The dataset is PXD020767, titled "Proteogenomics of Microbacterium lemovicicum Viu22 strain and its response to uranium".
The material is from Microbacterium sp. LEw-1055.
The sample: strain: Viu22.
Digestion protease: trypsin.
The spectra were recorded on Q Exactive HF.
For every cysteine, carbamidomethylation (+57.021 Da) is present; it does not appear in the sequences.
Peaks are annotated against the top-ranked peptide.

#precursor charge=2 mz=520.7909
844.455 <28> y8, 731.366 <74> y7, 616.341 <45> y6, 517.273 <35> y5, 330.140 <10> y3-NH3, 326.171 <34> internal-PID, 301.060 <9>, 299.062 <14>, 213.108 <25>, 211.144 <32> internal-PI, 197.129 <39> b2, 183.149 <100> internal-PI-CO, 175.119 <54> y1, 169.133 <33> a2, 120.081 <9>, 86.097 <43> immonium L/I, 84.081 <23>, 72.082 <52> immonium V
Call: VPIDVAVGDR
Match confidence: more likely than not
Could also be: VPLDVAVGDR, less likely